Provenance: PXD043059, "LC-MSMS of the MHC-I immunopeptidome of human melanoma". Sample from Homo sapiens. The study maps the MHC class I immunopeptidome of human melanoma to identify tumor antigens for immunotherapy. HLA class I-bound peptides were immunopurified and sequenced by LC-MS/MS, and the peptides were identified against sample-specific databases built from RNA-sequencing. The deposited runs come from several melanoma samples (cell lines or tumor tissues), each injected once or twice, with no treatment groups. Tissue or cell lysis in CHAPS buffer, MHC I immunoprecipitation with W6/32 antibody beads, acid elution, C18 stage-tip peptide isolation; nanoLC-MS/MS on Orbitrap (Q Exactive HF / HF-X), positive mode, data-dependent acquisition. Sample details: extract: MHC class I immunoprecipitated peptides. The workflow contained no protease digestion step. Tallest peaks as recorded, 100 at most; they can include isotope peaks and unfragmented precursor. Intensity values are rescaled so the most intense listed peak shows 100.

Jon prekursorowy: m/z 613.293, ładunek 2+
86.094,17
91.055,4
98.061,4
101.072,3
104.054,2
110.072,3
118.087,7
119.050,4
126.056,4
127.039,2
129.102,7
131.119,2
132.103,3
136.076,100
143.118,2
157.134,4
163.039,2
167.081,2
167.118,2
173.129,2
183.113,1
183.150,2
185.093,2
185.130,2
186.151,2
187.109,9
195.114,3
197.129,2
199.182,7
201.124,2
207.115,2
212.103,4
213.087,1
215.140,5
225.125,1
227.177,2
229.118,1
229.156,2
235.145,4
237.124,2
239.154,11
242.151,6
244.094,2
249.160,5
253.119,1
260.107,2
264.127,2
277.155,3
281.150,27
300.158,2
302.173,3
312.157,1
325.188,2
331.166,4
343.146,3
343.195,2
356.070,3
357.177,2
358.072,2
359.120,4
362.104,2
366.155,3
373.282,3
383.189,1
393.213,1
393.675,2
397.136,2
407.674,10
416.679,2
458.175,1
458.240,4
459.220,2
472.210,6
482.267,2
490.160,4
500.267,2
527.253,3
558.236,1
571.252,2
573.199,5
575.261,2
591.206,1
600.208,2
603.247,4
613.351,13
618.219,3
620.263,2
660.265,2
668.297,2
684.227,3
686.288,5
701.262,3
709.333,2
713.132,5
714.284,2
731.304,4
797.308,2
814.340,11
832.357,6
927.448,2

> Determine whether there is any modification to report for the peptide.
Modifications to report: none.

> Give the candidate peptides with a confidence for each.
1) IQDDMQTLYV (confidence 0.99)

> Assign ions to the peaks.
immonium Y = 136.076 | y2 = 281.150 | b7-H2O = 814.340 | y1 = 118.087 | b2 = 242.151 | b4 = 472.210 | b7 = 832.357 | int LY-CO = 249.160 | int TL = 215.140 | b6 = 731.304 | int QDD = 359.120 | int QDDM = 490.160 | b5 = 603.247 | immonium Q = 101.072 | int LY = 277.155 | int QD = 244.094 | b6-NH3 = 714.284 | int MQ = 260.107 | immonium M = 104.054 | b3 = 357.177 | int DDM = 362.104 | int TL-H2O = 197.129 | b2-NH3 = 225.125

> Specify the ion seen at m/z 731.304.
At m/z 731.304 the ion is b6, which denotes the first 6 residues (IQDDMQ), charge 1+.